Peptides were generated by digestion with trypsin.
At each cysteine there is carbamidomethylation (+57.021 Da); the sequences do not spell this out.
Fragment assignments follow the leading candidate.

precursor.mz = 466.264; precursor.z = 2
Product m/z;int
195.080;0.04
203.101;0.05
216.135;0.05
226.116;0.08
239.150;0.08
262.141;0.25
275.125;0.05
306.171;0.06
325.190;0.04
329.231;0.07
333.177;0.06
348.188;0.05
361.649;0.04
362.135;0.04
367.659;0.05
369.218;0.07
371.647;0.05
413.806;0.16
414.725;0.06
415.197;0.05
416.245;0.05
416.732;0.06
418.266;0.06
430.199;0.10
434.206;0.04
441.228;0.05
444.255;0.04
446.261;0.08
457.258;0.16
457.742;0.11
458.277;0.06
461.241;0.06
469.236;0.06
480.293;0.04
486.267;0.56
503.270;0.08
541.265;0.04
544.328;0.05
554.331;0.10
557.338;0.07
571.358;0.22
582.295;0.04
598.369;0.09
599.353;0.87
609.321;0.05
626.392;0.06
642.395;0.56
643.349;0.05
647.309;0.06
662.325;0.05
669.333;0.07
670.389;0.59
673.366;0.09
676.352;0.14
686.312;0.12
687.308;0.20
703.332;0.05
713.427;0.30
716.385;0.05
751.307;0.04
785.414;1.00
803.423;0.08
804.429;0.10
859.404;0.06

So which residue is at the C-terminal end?
K = lysine.

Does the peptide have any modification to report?
The answer is no.

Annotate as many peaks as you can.
b2-NH3 at 239.150, y2 at 262.141, a3 at 329.231, y3 at 333.177, y7^2 at 416.732, y4 at 446.261, p-H2O^2 at 457.258, b4-NH3 at 469.236, b4 at 486.267, a5 at 571.358, b5 at 599.353, a6 at 642.395, b6 at 670.389, y6 at 676.352, b7 at 785.414

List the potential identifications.
VRTELADK [0.99]

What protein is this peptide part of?
Myosin-9 (MYH9, P35579), residues 1267 to 1274.

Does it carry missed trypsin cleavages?
1 missed: after R2.

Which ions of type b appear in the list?
b4, b5, b6 and b7.

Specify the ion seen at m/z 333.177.
m/z 333.177: y3, the last 3 residues (ADK), charge 1+.